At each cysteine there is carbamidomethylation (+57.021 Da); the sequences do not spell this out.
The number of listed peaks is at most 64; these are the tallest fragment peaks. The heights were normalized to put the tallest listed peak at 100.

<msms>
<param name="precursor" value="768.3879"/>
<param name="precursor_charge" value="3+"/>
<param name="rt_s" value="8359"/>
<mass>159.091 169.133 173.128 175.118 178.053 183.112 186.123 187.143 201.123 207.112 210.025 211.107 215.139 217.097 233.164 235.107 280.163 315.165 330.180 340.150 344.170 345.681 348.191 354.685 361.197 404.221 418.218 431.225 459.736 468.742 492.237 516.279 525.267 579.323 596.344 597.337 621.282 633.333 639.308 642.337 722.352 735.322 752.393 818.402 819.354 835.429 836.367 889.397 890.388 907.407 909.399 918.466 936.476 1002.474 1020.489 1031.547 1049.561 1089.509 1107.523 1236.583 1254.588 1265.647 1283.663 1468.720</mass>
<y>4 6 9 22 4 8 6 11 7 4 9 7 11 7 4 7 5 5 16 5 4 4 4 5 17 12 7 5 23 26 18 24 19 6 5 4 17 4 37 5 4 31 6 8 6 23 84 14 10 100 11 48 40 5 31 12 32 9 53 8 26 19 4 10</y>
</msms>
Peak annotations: immonium W = 159.091; VT-CO internal = 173.128; y1 = 175.118; a2 = 183.112; GK internal = 186.123; TI-CO internal = 187.143; VT internal = 201.123; FS-CO internal = 207.112; b2 = 211.107; TI internal = 215.139; FS-H2O internal = 217.097; FS internal = 235.107; EGK internal = 315.165; IFS-H2O internal = 330.180; b3 = 340.150; y2-NH3 = 344.170; IFS internal = 348.191; y2 = 361.197; b8 2+ = 418.218; b9-H2O 2+ = 459.736; b9 2+ = 468.742; y3 = 492.237; b10-H2O 2+ = 516.279; b5 = 525.267; y4 = 621.282; b12-H2O 2+ = 633.333; b6 = 639.308; b12 2+ = 642.337; y5 = 735.322; b8-NH3 = 818.402; b8 = 835.429; y6 = 836.367; y7-H2O = 889.397; y7-NH3 = 890.388; y7 = 907.407; b9-H2O = 918.466; b9 = 936.476; y8-H2O = 1002.474; y8 = 1020.489; b10-H2O = 1031.547; b10 = 1049.561; y9-H2O = 1089.509; y9 = 1107.523; y10-H2O = 1236.583; y10 = 1254.588; b12-H2O = 1265.647; b12 = 1283.663; y12 = 1468.720
Rank 1: [Gln->pyro-Glu]-QVEGKNPVTIFSLATNEMWR 99%
PTMs: cyclisation to pyroglutamate on the N-terminus
Elemental formula: C103H159N27O31S
Precursor mass error: +0.1 ppm
Cleavages seen: 16 of 19
Residues the ladder does not order: Q1-V2, G4-K5, P7-V8

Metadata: Organisms in this study: Homo sapiens and Mus musculus. The digestion used trypsin. Instrument used: Q Exactive.